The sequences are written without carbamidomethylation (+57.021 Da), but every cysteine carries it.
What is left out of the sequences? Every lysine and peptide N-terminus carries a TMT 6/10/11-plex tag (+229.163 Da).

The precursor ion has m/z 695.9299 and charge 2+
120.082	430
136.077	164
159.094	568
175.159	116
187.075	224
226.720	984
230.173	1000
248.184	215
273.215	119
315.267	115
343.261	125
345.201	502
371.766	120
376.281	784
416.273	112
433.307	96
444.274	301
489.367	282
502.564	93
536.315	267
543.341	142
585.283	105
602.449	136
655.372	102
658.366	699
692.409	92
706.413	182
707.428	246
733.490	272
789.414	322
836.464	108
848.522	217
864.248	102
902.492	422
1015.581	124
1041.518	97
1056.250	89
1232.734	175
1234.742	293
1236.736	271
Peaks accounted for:
cleaved tag 230.173
b1 345.201
y1 376.281
a2 416.273
b2 444.274
y2 489.367
b3 543.341
y3 602.449
b4 658.366
y4 733.490
b5 789.414
y5 848.522
b6 902.492
b7 1015.581
Putative peptide: DVVDMLLK
Probability: 99%
Formula: C57[13C]8H113N11[15N]2O17S
Precursor error: +10.4 ppm
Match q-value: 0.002
From protein: V-type proton ATPase subunit G2 (VHA-G2, O82629)
Location: 92-99
Taxon: Arabidopsis thaliana
Observed mass: 1389.845 Da
Order not fixed by the main ion series: none

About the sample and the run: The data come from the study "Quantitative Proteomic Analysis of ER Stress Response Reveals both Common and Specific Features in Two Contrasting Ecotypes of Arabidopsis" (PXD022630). Organism of origin: Arabidopsis thaliana. The study compares the proteome response to endoplasmic reticulum stress, induced by tunicamycin, in seedlings of two Arabidopsis ecotypes (Col and Ler) differing in stress sensitivity, with a bzip28 bzip60 double mutant in the Col background as a further control. Untreated and treated seedlings were analysed in three biological replicates using TMT isobaric labelling, so each run holds a mix of conditions. Cleaved with trypsin. Precursors were fragmented using HCD; instrument: Q Exactive.